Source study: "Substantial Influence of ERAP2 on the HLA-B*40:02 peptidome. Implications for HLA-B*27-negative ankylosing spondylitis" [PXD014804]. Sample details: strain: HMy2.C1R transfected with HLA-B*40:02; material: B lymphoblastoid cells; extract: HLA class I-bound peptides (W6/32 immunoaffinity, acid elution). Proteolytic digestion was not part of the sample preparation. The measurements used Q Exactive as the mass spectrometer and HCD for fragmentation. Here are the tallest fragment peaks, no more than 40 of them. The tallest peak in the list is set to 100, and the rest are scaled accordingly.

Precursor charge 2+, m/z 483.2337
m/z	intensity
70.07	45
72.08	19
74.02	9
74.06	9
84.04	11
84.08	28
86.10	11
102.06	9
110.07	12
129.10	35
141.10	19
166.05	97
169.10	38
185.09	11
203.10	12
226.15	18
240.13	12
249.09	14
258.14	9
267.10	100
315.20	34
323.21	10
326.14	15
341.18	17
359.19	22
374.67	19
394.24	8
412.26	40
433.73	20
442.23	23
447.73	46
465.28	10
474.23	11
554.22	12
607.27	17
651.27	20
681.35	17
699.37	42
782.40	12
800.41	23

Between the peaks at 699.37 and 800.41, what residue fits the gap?
With a residue mass of 101.05, threonine (T) matches the gap of 101.04.

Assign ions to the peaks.
70.07,imm. P
72.08,imm. V
74.06,imm. T
84.04,imm. E-H2O
84.08,imm. K-NH3
102.06,imm. E
166.05,y_1
185.09,internal PS
203.10,y_2-CH4SO
240.13,b_2-H2O
249.09,y_2-H2O
258.14,b_2
267.10,y_2
341.18,b_3-H2O
359.19,b_3
442.23,internal PSGVT
474.23,parent-H2O 2+
607.27,y_6
681.35,b_7-H2O
699.37,b_7
782.40,b_8-H2O
800.41,b_8

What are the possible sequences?
KETPSGVTM[+15.9949]
Estimated confidence: high

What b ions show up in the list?
b2, b3, b7 and b8.

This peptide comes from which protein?
Zinc finger protein 317 (ZNF317, Q96PQ6), residues 148 to 156.